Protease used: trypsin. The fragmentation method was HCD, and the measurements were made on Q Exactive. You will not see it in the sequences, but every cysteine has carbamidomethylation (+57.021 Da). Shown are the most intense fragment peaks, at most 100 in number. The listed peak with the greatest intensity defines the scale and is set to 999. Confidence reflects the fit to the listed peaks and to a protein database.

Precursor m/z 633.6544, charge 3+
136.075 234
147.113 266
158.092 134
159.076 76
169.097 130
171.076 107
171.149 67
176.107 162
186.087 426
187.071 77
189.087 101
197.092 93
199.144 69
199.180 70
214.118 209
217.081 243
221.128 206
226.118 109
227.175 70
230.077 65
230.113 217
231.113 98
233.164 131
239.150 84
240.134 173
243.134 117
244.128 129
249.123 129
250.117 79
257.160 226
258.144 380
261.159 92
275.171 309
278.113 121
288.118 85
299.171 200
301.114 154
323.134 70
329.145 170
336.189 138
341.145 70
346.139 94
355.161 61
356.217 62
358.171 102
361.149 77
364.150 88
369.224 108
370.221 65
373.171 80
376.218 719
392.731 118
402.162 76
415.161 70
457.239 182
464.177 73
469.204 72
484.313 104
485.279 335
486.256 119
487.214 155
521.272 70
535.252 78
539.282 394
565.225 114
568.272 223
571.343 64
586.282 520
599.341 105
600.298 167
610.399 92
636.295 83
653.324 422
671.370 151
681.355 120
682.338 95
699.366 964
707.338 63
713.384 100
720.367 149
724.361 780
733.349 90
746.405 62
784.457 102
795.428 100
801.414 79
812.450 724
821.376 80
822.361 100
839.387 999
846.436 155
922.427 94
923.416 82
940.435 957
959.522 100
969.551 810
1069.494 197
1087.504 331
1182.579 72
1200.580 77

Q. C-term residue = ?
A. K, that is, lysine.

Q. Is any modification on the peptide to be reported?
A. None to report.

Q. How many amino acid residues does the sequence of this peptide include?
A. Residue count: 16.

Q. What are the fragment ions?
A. 147.113 = y1 +K, 275.171 = y2 +Q, 376.218 = y3 +T, 539.282 = y4 +Y, 653.324 = y5 +N, 724.361 = y6 +A, 839.387 = y7 +D, 940.435 = y8 +T, 1087.504 = y9 +F, 1200.580 = y10 +L, 214.118 = b2 +VN, 329.145 = b3 +D, 457.239 = b4 +K, 586.282 = b5 +E, 699.366 = b6 +I, 812.450 = b7 +L, 959.522 = b8 +F, 257.160 = y2-H2O, 258.144 = y2-NH3, 521.272 = y4-H2O, 636.295 = y5-NH3, 707.338 = y6-NH3, 821.376 = y7-H2O, 822.361 = y7-NH3, 922.427 = y8-H2O, 923.416 = y8-NH3, 1069.494 = y9-H2O, 535.252 = y9-H2O^2, 1182.579 = y10-H2O, 197.092 = b2-NH3, 568.272 = b5-H2O, 681.355 = b6-H2O, 682.338 = b6-NH3, 795.428 = b7-NH3, 671.370 = a6, 784.457 = a7, 158.092 = int(AN-CO), 159.076 = int(DA-CO), 186.087 = int(AN), 187.071 = int(DA), 189.087 = int(TD-CO), 199.180 = int(IL-CO), 217.081 = int(TD), 221.128 = int(FT-CO), 227.175 = int(IL), 230.077 = int(ND), 230.113 = int(TQ), 231.113 = int(FT-H2O), 233.164 = int(LF-CO), 243.134 = int(EI), 244.128 = int(DK), 249.123 = int(FT), 250.117 = int(NY-CO), 261.159 = int(LF), 278.113 = int(NY), 288.118 = int(TDA), 301.114 = int(DAN), 346.139 = int(FTD-H2O), 355.161 = int(DKE-H2O), 356.217 = int(EIL), 358.171 = int(NDK), 364.150 = int(FTD), 373.171 = int(DKE), 402.162 = int(TDAN), 464.177 = int(DANY), 484.313 = int(KEIL), 486.256 = int(DKEI), 487.214 = int(NDKE), 136.075 = immonium Y

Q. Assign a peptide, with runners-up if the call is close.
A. VNDKEILFTDANYTQK [very strong, 99%]

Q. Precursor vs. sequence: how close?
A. The theoretical value, m/z 633.6547, yields a relative error of -0.4 ppm.